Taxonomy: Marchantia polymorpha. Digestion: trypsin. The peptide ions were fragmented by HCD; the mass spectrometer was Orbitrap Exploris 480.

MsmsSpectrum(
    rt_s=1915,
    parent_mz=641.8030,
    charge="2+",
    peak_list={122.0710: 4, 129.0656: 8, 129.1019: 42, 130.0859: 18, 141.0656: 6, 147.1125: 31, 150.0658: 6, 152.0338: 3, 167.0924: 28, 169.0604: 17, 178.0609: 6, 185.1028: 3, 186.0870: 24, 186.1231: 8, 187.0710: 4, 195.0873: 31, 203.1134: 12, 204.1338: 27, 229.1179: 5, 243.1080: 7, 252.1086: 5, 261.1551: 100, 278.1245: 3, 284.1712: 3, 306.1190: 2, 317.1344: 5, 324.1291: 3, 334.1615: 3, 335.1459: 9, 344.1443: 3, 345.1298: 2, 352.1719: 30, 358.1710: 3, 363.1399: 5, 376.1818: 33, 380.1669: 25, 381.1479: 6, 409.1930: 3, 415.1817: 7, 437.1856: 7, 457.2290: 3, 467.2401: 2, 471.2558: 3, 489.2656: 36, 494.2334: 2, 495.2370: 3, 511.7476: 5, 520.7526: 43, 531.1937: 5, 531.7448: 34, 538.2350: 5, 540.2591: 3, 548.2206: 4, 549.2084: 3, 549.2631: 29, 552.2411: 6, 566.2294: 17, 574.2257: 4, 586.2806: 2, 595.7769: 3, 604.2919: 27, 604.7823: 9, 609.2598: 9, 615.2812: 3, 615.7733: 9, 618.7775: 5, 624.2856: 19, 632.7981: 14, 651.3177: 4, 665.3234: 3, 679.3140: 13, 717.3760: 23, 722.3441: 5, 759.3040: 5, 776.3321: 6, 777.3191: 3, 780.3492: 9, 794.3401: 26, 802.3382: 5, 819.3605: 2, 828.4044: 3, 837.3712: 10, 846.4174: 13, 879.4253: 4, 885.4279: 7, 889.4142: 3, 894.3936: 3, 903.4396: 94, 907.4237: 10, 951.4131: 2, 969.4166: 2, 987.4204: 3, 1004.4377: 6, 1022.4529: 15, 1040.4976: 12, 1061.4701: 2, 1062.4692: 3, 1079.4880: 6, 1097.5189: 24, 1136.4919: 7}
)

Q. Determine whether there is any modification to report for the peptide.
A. No, nothing to report.

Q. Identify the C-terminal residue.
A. Lysine (K).

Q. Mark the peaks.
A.
147.11 → y1
204.13 → y2
261.16 → y3
376.18 → y4
489.27 → y5
604.29 → y6
717.38 → y7
846.42 → y8
903.44 → y9
1040.50 → y10
520.75 → y10++
1097.52 → y11
549.26 → y11++
186.09 → b2
243.11 → b3
380.17 → b4
437.19 → b5
566.23 → b6
679.31 → b7
794.34 → b8
907.42 → b9
1022.45 → b10
1136.49 → b12
129.10 → y1-H2O
130.09 → y1-NH3
186.12 → y2-H2O
358.17 → y4-H2O
471.26 → y5-H2O
586.28 → y6-H2O
828.40 → y8-H2O
885.43 → y9-H2O
511.75 → y10-H2O++
540.26 → y11-H2O++
604.78 → y12-NH3++
169.06 → b2-NH3
363.14 → b4-NH3
548.22 → b6-H2O
549.21 → b6-NH3
776.33 → b8-H2O
777.32 → b8-NH3
889.41 → b9-H2O
1004.44 → b10-H2O
1061.47 → b11-H2O
352.17 → a4
409.19 → a5
538.24 → a6
651.32 → a7
879.43 → a9
632.80 → precursor-H2O++
167.09 → int(GH-CO)
187.07 → int(GE)
195.09 → int(GH)
229.12 → int(ID)
252.11 → int(GHG)
306.12 → int(HGE-H2O)
324.13 → int(HGE)
344.14 → int(DLD)
381.15 → int(GHGE)
415.18 → int(GEID)
457.23 → int(IDLD)

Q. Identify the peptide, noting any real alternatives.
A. GQGHGEIDLDGGK
Match confidence: 99%